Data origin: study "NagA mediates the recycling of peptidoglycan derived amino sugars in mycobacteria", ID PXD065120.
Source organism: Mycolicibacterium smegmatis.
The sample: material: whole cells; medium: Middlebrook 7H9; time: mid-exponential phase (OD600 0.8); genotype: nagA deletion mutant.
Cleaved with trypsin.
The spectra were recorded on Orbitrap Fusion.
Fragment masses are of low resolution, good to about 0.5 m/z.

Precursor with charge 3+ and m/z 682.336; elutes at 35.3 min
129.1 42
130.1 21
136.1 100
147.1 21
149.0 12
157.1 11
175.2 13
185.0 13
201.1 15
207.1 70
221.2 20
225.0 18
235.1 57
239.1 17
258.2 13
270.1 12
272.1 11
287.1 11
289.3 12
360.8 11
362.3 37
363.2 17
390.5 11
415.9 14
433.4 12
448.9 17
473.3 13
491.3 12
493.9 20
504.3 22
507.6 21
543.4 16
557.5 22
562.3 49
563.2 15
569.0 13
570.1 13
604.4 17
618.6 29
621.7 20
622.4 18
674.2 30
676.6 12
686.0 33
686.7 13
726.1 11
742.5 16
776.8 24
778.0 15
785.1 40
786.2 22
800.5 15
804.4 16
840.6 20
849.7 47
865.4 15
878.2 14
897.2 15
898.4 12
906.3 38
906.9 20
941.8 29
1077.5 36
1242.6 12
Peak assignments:
y1 +K	147.1
y3 +SQ	362.3
y4 +E	491.3
y5 +A	562.3
y13 2+	785.1
y14 2+ +E	849.7
y15 2+ +I	906.3
y15 3+	604.4
y16 2+ +A	941.8
b2 +YA	235.1
b9 2+	557.5
b10 +E	1242.6
b10 2+	621.7
b11 2+ +Q	686.0
b12 2+ +I	742.5
y1-H2O	129.1
y2-NH3	258.2
y4-H2O	473.3
a2	207.1
immonium Y	136.1
y5 isotope	563.2
Peptide call: YAIEHRDEVEQIAESQK
ID confidence: 99%
Modified residues: none
Formula: C87H137N25O32
Share of listed intensity explained: 50%
Residues whose order the peaks leave open: H5-V9, S15-Q16